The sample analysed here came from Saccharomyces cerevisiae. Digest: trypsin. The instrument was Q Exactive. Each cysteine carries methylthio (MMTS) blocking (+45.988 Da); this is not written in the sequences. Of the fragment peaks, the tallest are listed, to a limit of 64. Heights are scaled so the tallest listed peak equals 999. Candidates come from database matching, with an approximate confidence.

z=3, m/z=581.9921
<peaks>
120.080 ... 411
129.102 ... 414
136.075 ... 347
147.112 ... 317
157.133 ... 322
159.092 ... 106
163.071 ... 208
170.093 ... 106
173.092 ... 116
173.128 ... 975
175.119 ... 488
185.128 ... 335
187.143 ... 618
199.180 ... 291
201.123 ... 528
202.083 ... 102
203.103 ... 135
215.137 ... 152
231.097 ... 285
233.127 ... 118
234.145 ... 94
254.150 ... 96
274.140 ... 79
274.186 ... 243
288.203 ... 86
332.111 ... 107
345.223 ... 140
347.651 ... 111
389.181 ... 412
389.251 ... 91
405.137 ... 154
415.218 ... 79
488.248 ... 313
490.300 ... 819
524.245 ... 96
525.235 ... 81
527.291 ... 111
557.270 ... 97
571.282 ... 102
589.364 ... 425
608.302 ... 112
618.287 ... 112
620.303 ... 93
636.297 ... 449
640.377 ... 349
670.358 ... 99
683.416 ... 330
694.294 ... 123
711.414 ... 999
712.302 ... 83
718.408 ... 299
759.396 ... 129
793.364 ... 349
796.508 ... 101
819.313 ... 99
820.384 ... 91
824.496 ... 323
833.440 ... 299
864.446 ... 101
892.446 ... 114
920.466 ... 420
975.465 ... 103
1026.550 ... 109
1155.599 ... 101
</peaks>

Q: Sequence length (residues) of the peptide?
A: 15 amino acid residues.

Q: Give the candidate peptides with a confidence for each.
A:
1) IRQELALSDEVTTIR, probability 99%

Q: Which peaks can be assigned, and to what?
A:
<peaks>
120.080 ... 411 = ?
129.102 ... 414 = ?
136.075 ... 347 = ?
147.112 ... 317 = ?
157.133 ... 322 = ?
159.092 ... 106 = ?
163.071 ... 208 = ?
170.093 ... 106 = ?
173.092 ... 116 = ?
173.128 ... 975 = ?
175.119 ... 488 = y1+
185.128 ... 335 = ?
187.143 ... 618 = ?
199.180 ... 291 = ?
201.123 ... 528 = ?
202.083 ... 102 = ?
203.103 ... 135 = ?
215.137 ... 152 = ?
231.097 ... 285 = ?
233.127 ... 118 = ?
234.145 ... 94 = ?
254.150 ... 96 = ?
274.140 ... 79 = ?
274.186 ... 243 = ?
288.203 ... 86 = y2+
332.111 ... 107 = internal SDE
345.223 ... 140 = ?
347.651 ... 111 = ?
389.181 ... 412 = ?
389.251 ... 91 = y3+
405.137 ... 154 = ?
415.218 ... 79 = ?
488.248 ... 313 = ?
490.300 ... 819 = y4+
524.245 ... 96 = ?
525.235 ... 81 = ?
527.291 ... 111 = b4+
557.270 ... 97 = ?
571.282 ... 102 = ?
589.364 ... 425 = y5+
608.302 ... 112 = ?
618.287 ... 112 = ?
620.303 ... 93 = ?
636.297 ... 449 = ?
640.377 ... 349 = b5+
670.358 ... 99 = ?
683.416 ... 330 = a6+
694.294 ... 123 = ?
711.414 ... 999 = b6+
712.302 ... 83 = ?
718.408 ... 299 = y6+
759.396 ... 129 = ?
793.364 ... 349 = ?
796.508 ... 101 = a7+
819.313 ... 99 = ?
820.384 ... 91 = ?
824.496 ... 323 = b7+
833.440 ... 299 = y7+
864.446 ... 101 = ?
892.446 ... 114 = ?
920.466 ... 420 = y8+
975.465 ... 103 = ?
1026.550 ... 109 = b9+
1155.599 ... 101 = b10+
</peaks>

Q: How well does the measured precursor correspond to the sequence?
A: The m/z should be 581.9915 in theory, so the error is +1.0 ppm.

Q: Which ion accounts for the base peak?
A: m/z 711.414 is assigned as b6+, that is, the first 6 residues (IRQELA), charge 1+.

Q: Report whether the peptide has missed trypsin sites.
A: Yes, 1; the enzyme did not cut after R2.